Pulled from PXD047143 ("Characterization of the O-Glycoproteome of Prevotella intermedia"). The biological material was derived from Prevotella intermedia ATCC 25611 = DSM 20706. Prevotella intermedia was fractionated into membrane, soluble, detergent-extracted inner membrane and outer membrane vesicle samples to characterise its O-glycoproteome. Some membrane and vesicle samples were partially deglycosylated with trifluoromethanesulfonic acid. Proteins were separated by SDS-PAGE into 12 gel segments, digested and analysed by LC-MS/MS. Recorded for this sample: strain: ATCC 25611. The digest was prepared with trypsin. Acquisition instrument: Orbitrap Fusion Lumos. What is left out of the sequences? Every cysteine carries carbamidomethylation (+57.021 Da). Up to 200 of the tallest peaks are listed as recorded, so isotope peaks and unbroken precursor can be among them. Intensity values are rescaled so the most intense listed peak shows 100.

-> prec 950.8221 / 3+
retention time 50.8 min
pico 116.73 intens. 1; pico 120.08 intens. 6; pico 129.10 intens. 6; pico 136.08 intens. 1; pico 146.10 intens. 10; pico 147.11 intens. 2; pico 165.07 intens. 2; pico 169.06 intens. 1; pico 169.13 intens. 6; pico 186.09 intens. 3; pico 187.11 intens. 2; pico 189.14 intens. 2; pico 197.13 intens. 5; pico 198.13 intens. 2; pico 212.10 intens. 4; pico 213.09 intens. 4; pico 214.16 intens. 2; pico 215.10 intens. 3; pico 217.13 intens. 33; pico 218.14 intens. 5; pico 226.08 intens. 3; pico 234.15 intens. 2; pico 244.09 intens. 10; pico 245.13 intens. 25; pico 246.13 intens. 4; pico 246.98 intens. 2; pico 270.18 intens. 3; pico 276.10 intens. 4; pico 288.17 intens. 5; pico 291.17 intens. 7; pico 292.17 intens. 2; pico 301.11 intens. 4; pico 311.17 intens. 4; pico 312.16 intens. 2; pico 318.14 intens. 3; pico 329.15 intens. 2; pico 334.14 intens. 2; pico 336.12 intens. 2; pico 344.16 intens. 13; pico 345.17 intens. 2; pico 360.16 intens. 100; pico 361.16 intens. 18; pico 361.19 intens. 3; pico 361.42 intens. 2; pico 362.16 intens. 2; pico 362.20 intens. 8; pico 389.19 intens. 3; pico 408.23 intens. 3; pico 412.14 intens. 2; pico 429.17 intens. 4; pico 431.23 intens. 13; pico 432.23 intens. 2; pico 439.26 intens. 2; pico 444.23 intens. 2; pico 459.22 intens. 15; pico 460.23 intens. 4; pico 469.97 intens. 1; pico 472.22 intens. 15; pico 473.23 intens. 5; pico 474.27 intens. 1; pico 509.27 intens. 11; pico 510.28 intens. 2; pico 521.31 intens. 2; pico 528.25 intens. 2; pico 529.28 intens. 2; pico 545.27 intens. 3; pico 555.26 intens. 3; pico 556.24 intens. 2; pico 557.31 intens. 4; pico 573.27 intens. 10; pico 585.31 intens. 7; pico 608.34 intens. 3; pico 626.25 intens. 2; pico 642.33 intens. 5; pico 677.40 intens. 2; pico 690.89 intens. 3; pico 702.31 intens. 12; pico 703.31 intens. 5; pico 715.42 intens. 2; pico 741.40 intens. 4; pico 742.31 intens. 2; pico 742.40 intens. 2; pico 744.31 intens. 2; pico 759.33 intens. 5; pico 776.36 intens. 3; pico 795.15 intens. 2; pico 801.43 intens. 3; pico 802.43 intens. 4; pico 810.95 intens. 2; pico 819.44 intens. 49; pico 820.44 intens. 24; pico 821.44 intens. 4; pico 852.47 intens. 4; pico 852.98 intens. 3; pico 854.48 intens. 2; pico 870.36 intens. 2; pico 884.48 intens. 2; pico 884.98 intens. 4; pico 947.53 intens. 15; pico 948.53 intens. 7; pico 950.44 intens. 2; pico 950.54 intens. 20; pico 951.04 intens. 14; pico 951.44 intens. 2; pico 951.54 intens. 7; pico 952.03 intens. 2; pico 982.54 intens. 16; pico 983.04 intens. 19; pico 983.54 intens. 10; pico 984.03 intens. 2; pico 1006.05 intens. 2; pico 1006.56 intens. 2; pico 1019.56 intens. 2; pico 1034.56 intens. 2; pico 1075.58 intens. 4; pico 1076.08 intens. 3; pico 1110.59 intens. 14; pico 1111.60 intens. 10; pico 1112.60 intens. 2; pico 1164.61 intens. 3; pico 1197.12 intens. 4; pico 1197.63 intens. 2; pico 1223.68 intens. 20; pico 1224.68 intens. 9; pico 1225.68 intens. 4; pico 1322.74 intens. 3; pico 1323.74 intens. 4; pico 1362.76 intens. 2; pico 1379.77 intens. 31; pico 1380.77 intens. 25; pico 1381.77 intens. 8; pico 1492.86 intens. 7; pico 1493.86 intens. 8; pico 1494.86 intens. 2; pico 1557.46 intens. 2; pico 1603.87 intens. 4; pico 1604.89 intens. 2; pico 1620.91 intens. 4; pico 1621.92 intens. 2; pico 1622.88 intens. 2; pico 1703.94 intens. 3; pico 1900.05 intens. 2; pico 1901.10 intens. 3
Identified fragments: {"147.11": "y1", "234.15": "y2", "291.17": "y3", "362.20": "y4", "509.27": "y5", "608.34": "y6", "819.44": "y8", "947.53": "y9", "474.27": "y9^2+", "1110.59": "y10", "1223.68": "y11", "1322.74": "y12", "1379.77": "y13", "1492.86": "y14", "1620.91": "y15", "810.95": "y15^2+", "884.48": "y16^2+", "982.54": "y18^2+", "245.13": "b2", "360.16": "b3", "459.22": "b4", "573.27": "b5", "702.31": "b6", "759.33": "b7", "129.10": "y1-H2O", "801.43": "y8-H2O", "1603.87": "y15-NH3", "1703.94": "y16-CH4SO", "852.47": "y16-CH4SO^2+", "950.54": "y18-CH4SO^2+", "555.26": "b5-H2O", "556.24": "b5-NH3", "742.31": "b7-NH3", "870.36": "b8-NH3", "146.10": "a1", "217.13": "a2", "431.23": "a4", "545.27": "a5", "169.13": "internal-PV-CO", "186.09": "internal-GQ", "187.11": "internal-DV-CO", "197.13": "internal-PV", "212.10": "internal-PN", "215.10": "internal-DV", "226.08": "internal-NE-H2O", "244.09": "internal-NE", "270.18": "internal-IGV", "276.10": "internal-M(ox)Q", "292.17": "internal-YK", "301.11": "internal-NEG", "311.17": "internal-PNV", "329.15": "internal-DVN", "344.16": "internal-PVM(ox)", "361.19": "internal-NVF", "389.19": "internal-M(ox)QI", "429.17": "internal-NEGQ", "439.26": "internal-KPNV", "472.22": "internal-QPVM(ox)", "529.28": "internal-PNVFA", "585.31": "internal-PVM(ox)QI", "642.33": "internal-PVM(ox)QIG", "120.08": "immonium F", "136.08": "immonium Y", "198.13": "internal-PV 13C", "218.14": "a2 13C", "246.13": "b2 13C", "345.17": "internal-PVM(ox) 13C", "361.16": "b3 13C", "362.16": "b3 13C2", "432.23": "a4 13C", "460.23": "b4 13C", "473.23": "internal-QPVM(ox) 13C", "510.28": "y5 13C", "703.31": "b6 13C", "820.44": "y8 13C", "821.44": "y8 13C2", "852.98": "y16-CH4SO^2+ 13C", "884.98": "y16^2+ 13C", "948.53": "y9 13C", "951.04": "y18-CH4SO^2+ 13C", "951.54": "y18-CH4SO^2+ 13C2", "952.03": "y18-CH4SO^2+ 13C3", "983.04": "y18^2+ 13C", "983.54": "y18^2+ 13C2", "984.03": "y18^2+ 13C3", "1111.60": "y10 13C", "1112.60": "y10 13C2", "1224.68": "y11 13C", "1225.68": "y11 13C2", "1323.74": "y12 13C", "1380.77": "y13 13C", "1381.77": "y13 13C2", "1493.86": "y14 13C", "1494.86": "y14 13C2", "1604.89": "y15-NH3 13C", "1621.92": "y15 13C"}
Possible sequences: {"(+26)-FADVNEGQPVM(ox)QIGVLYKPNVFAGSK": "85%"}
Modifications: an acetaldehyde adduct on the N-terminus and oxidation on M11; Cleavages seen: 22 of 25; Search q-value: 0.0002